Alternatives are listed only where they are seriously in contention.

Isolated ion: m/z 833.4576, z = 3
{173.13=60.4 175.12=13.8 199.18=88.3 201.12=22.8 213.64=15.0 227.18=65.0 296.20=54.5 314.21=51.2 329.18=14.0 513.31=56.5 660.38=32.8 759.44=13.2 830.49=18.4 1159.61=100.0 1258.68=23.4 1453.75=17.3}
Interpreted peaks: 175.12 [y1+], 513.31 [y4+], 660.38 [y5+], 759.44 [y6+], 830.49 [y7+], 1159.61 [y11+], 1258.68 [y12+], 227.18 [b2+], 314.21 [b3+], 296.20 [b3-H2O+], 199.18 [a2+], 173.13 [int LS-CO], 201.12 [int LS], 329.18 [int SIQ]
Interpretation: ILSIQSAVAYGHVGNSAAVFPLQR
Match confidence: very likely
Lower-ranked matches: n/a
Modified residues: none; Chemical formula: C113H180N32O32; Theoretical neutral mass: 2497.3441 Da; Precursor mass error: +2.7 ppm; Intensity explained: 95%; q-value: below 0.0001; Protein match: pyridoxal kinase (pdxY, A0AAJ6ARE8); Residues: 3-26; Residues whose order the peaks leave open: I4-H12, G14-A17, P21-Q23

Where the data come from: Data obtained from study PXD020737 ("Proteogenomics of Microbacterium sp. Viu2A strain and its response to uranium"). The biological source of the sample is Microbacterium sp. Sample conditions: strain: Viu2A. Cleaved with trypsin. Instrument for these spectra: Q Exactive HF.